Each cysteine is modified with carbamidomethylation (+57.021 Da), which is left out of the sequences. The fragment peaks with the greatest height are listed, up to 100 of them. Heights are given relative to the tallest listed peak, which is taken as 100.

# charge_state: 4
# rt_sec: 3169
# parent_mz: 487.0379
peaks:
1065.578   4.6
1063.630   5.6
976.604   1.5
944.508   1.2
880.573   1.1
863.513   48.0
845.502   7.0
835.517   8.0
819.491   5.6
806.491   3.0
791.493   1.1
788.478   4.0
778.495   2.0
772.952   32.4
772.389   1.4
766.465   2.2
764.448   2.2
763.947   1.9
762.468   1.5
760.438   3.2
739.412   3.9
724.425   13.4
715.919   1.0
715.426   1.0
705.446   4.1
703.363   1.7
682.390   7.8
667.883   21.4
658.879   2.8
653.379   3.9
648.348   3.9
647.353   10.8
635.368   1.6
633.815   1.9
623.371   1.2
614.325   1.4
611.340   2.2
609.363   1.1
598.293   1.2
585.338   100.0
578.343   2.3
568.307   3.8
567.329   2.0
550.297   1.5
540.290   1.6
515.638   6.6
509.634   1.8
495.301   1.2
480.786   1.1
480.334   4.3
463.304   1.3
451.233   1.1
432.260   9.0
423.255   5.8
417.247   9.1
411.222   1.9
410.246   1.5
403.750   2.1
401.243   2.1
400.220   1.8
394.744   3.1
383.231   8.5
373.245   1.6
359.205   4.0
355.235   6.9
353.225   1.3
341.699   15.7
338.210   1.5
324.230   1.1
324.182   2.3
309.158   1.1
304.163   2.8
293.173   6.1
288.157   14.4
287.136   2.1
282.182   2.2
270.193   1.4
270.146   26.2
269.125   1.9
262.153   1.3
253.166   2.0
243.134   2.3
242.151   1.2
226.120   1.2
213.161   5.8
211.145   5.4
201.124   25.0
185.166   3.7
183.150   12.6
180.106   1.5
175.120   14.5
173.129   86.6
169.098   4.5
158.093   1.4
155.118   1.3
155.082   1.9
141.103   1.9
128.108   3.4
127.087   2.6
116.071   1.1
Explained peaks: 175.120 -> y1, 304.163 -> y2, 417.247 -> y3, 585.338 -> y5, 293.173 -> y5^2+, 682.390 -> y6, 341.699 -> y6^2+, 739.412 -> y7, 1065.578 -> y11, 611.340 -> y12^2+, 667.883 -> y13^2+, 724.425 -> y14^2+, 772.952 -> y15^2+, 515.638 -> y15^3+, 201.124 -> b2, 288.157 -> b3, 401.243 -> b4, 880.573 -> b8, 158.093 -> y1-17, 287.136 -> y2-17, 400.220 -> y3-17, 567.329 -> y5-18, 568.307 -> y5-17, 658.879 -> y13-18^2+, 715.426 -> y14-18^2+, 715.919 -> y14-17^2+, 763.947 -> y15-18^2+, 270.146 -> b3-18, 383.231 -> b4-18, 623.371 -> b13-18^2+, 173.129 -> a2, 373.245 -> a4, 127.087 -> internal GP-28, 141.103 -> internal PA-28, 155.082 -> internal GP, 169.098 -> internal PA, 183.150 -> internal LP-28, 211.145 -> internal LP, 226.120 -> internal PAG, 243.134 -> internal LE, 270.193 -> internal LR, 282.182 -> internal PAL, 324.230 -> internal LPI, 411.222 -> internal PALE, 480.334 -> internal PILR, 764.448 -> y15-18^2+ isotope
Candidate: SLSLPILRPAGTGPPALER
Conf.: 99%
Modified residues: none; Monoisotopic mass: 1944.1156 Da; Mass error: +3.5 ppm; Taxon: Homo sapiens; Order not shown by the fragments: S1-L2, P9-T12, P15-A16

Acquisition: The sample derives from Homo sapiens. Digested with trypsin. Peptides were fragmented with HCD.